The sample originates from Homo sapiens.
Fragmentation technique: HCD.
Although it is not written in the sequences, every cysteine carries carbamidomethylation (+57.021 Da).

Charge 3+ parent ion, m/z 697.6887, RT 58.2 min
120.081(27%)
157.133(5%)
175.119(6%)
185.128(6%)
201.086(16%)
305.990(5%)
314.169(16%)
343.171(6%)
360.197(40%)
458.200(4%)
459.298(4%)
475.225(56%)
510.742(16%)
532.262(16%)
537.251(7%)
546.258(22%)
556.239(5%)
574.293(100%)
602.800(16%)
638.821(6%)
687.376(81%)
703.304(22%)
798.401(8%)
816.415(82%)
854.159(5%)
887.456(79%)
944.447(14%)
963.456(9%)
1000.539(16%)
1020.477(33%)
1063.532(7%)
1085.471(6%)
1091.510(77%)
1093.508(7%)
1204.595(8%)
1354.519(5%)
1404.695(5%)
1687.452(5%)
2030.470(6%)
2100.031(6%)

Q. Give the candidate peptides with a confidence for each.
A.
1) STTHEFLFGALAELVDNAR (near certain)

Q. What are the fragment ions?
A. 120.081 imm F, 157.133 internal-AL-CO, 175.119 y1, 185.128 internal-AL, 201.086 internal-AE, 314.169 internal-LAE, 343.171 y3-NH3, 360.197 y3, 458.200 y4-NH3, 475.225 y4, 510.742 b9++, 537.251 b10-H2O++, 546.258 b10++, 556.239 b5, 574.293 y5, 602.800 b11++, 687.376 y6, 703.304 b6, 798.401 y7-H2O, 816.415 y7, 887.456 y8, 963.456 b8, 1000.539 y9, 1020.477 b9, 1091.510 b10, 1204.595 b11

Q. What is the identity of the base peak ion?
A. The ion y5 accounts for m/z 574.293: the last 5 residues (VDNAR), charge 1+.